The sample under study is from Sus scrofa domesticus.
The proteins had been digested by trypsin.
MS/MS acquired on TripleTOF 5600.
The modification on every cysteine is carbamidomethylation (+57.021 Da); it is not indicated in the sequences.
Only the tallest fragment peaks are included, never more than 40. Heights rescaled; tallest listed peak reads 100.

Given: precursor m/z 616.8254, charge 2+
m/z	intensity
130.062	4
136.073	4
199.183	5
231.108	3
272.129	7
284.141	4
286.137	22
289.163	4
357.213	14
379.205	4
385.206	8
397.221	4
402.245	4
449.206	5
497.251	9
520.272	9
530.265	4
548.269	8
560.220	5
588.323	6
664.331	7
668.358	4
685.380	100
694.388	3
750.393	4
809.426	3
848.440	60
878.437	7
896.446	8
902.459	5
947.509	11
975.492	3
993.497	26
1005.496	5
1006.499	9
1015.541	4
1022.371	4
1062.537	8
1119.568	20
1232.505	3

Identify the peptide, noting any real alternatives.
LGDVYPWLNR (99%)

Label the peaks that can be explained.
136.073 immonium Y, 284.141 internal-PW, 286.137 b(3), 289.163 y(2), 357.213 a(4), 385.206 b(4), 397.221 internal-PWL, 402.245 y(3), 520.272 a(5), 530.265 b(5)-H2O, 548.269 b(5), 588.323 y(4), 668.358 y(5)-NH3, 685.380 y(5), 848.440 y(6), 947.509 y(7), 1062.537 y(8), 1119.568 y(9)

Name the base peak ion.
That peak, m/z 685.380, is y(5): the last 5 residues (PWLNR), charge 1+.

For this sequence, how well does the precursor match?
Computed m/z 616.8248, giving +1.0 ppm error.

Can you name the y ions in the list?
y2, y3, y4, y5, y6, y7, y8 and y9.

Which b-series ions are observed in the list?
b3, b4 and b5.